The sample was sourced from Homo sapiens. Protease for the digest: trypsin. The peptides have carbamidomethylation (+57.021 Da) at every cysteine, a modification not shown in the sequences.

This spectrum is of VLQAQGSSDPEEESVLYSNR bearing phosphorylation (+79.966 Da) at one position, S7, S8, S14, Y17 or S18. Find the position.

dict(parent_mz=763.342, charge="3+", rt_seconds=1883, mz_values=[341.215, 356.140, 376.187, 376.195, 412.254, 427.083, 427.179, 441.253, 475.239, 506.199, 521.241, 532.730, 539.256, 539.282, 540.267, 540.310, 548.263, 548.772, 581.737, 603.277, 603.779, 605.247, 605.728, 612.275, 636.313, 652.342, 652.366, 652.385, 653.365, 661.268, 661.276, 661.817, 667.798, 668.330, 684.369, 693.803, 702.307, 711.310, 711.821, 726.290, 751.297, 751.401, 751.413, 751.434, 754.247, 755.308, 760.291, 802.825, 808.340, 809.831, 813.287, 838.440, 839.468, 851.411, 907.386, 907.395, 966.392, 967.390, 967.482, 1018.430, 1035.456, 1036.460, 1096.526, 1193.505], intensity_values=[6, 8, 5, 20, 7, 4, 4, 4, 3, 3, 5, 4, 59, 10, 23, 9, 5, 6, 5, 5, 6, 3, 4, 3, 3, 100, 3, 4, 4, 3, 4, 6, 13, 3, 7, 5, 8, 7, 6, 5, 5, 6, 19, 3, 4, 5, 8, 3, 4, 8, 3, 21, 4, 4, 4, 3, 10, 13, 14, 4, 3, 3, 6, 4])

The modification resides on S8; written in full, VLQAQGSS(ph)DPEEESVLYSNR. With the modification on S8 there is a fit to b7+ at 684.369 and y13++ at 802.825; with it on S7 there is not. Fits S8, not S14: y7+ at 838.440, b9+ at 966.392 and y8+ at 967.482. Placement on S8 fits y4+ at 539.256, y5+ at 652.342 and y7+ at 838.440; placement on Y17 does not.

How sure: 95%
Not ruled out: VLQAQGS(ph)SDPEEESVLYSNR (5%)
Peaks accounted for (top candidate): 376.20 -> y3+, 539.26 -> y4+, 652.34 -> y5+, 751.41 -> y6+, 838.44 -> y7+, 967.48 -> y8+, 1096.53 -> y9+, 548.77 -> y9++, 661.82 -> y11++, 802.83 -> y13++, 341.22 -> b3+, 412.25 -> b4+, 540.31 -> b5+, 684.37 -> b7+, 966.39 -> b9+, 521.24 -> y4-H2O+, 475.24 -> y8-H2O++, 427.08 -> int. GSS(ph)D